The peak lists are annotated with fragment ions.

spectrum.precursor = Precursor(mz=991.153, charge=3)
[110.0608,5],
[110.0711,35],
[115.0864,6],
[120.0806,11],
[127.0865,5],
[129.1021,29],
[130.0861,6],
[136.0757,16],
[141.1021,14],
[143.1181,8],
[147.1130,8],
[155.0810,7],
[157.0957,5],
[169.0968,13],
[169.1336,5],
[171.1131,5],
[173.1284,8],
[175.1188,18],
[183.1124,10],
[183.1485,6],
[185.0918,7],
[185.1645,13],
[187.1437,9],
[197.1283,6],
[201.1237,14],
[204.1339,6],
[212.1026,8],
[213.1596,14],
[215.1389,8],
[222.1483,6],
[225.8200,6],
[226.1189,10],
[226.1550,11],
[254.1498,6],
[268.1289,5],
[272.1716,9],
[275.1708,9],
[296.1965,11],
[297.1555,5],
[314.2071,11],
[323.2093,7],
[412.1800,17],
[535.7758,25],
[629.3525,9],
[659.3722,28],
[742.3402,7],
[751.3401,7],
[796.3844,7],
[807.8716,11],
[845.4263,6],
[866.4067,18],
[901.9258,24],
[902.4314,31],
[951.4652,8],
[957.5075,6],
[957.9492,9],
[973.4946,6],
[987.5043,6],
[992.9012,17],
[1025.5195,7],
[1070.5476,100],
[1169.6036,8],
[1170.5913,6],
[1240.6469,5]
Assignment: unassigned
Measured neutral mass: 2970.437 Da

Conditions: Taxon: Homo sapiens. Structural study of the recombinant 13-subunit human PBAF chromatin remodeling complex bound to an in vitro acetylated nucleosome in the ADP-BeF3 state. Cross-linking mass spectrometry of the PBAF-nucleosome complex supported cryo-EM model building; the three runs are repeat injections of one cross-linked sample. Experimental condition: strain: Expi293F; material: purified recombinant PBAF complex bound to acetylated nucleosome; treatment: DSS cross-linking with ADP-BeF3. The proteins had been digested by trypsin. Setup: Q Exactive, HCD.